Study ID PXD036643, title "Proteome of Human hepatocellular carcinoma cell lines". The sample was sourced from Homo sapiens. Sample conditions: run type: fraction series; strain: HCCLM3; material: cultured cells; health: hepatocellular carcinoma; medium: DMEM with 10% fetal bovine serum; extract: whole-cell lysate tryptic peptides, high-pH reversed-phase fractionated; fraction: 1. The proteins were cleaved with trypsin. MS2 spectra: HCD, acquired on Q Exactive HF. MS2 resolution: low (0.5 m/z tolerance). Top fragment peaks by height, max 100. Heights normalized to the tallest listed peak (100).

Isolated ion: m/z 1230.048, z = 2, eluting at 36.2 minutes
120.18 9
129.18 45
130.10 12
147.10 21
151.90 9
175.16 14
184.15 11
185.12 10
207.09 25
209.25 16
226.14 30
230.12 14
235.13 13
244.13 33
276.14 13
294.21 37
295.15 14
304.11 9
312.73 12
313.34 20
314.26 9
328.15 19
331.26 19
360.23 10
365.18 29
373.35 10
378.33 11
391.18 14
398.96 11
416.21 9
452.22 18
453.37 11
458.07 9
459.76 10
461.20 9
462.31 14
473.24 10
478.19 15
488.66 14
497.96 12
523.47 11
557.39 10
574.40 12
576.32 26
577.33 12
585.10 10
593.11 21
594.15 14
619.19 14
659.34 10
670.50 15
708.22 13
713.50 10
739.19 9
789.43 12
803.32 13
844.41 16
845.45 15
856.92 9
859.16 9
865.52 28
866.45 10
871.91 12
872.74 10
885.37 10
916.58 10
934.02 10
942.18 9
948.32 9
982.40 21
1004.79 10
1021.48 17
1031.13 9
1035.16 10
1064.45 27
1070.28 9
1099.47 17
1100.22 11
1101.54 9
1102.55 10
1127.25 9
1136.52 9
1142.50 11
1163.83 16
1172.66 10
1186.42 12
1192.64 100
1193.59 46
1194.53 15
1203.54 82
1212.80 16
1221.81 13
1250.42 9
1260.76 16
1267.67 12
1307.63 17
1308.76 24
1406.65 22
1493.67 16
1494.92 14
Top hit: DKSFDDEESVDGNRPSSAASAFK [99%]
Modifications: none
Protein match: CLIP-associating protein 2 (CLASP2, O75122)
Organism: Homo sapiens
Neutral mass: 2458.081 Da
Assigned peaks: 120.18: imm F; 129.18: y1-H2O; 147.10: y1; 226.14: b2-H2O; 244.13: b2; 276.14: y2-H2O; 294.21: y2; 331.26: b3; 365.18: y3; 452.22: y4; 461.20: b4-NH3; 478.19: b4; 576.32: y6-H2O or b5-NH3; 593.11: b5; 708.22: b6; 865.52: y9; 866.45: y9 iso1; 948.32: b8-H2O; 1021.48: y10; 1172.66: y22++; 1192.64: y12; 1193.59: y12 iso1; 1250.42: b11-NH3; 1307.63: y13; 1406.65: y14; 1493.67: y15